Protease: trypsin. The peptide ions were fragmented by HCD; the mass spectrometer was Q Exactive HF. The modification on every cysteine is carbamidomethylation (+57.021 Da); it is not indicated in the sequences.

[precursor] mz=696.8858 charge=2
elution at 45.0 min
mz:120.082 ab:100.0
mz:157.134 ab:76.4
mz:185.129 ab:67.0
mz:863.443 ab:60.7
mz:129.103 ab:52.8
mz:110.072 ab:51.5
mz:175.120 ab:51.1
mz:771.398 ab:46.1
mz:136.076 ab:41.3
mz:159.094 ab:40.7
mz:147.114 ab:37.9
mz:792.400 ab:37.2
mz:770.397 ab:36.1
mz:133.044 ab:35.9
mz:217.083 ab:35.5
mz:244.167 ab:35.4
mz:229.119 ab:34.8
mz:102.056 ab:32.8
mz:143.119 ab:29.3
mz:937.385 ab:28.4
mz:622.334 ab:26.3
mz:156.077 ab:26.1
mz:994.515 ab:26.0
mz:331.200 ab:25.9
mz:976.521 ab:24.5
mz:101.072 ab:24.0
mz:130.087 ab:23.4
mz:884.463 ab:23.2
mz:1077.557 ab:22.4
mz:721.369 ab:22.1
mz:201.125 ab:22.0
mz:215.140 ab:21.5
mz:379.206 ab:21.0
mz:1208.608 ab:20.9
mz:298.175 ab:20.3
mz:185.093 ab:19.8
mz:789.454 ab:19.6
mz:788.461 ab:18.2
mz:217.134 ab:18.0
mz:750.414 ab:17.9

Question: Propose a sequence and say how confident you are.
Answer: TTLTLAAVQDGFR, 99%

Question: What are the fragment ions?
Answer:
101.072 immonium Q
120.082 immonium F
175.120 y1
185.093 b2-H2O
298.175 b3-H2O
379.206 y3
721.369 y6
792.400 y7
863.443 y8
976.521 y9
1077.557 y10

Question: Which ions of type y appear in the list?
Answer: y1, y3, y6, y7, y8, y9 and y10.

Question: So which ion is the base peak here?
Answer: The signal at m/z 120.082 corresponds to immonium F, namely the immonium ion of phenylalanine.